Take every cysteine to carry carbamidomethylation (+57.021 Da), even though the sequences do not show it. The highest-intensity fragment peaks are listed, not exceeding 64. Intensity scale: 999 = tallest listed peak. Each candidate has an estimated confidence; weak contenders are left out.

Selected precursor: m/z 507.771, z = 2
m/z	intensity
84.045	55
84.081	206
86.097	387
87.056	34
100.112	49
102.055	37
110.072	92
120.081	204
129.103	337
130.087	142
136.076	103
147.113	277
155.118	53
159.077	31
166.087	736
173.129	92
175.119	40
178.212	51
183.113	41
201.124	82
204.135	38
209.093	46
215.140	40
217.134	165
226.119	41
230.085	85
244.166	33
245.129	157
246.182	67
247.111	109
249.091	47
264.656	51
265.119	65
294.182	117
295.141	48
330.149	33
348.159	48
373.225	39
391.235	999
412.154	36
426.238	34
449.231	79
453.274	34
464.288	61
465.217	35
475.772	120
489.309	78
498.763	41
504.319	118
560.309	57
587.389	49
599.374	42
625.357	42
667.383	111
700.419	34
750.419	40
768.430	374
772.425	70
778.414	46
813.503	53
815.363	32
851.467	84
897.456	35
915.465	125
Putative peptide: VM(+15.99)TYIPFK [99%]
Modified residues: oxidation on M2
Explained intensity: 66%
Backbone bonds with an ion: 7 of 7
Measured neutral mass: 1013.527 Da
Order taken from the database: none
Annotation: 391.235 y3, 86.097 imm(L/I), 768.430 y6, 129.103 y1-H2O, 147.113 y1, 84.081 imm(K-NH3), 120.081 imm(F), 217.134 internal PF-CO, 245.129 internal PF, 130.087 y1-NH3, 915.465 y7, 475.772 p-CH4SO²⁺, 504.319 y4, 294.182 y2, 667.383 y5, 247.111 b2, 136.076 imm(Y), 851.467 y7-CH4SO, 449.231 y7-H2O²⁺, 265.119 internal TY, 560.309 b5-CH4SO, 348.159 b3, 249.091 internal M(+15.99)T, 498.763 p-H2O²⁺, 183.113 b2-CH4SO, 750.419 y6-H2O, 373.225 y3-H2O, 412.154 internal M(+15.99)TY, 897.456 y7-H2O, 330.149 b3-H2O

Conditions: Organism: Borreliella burgdorferi. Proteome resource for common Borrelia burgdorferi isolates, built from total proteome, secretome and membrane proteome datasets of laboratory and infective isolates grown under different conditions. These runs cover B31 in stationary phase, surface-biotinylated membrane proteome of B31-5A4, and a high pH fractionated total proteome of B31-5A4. The sample: run type: fraction series; strain: B31-5A4; extract: total proteome, high pH reversed-phase fractionation; fraction: fraction 13.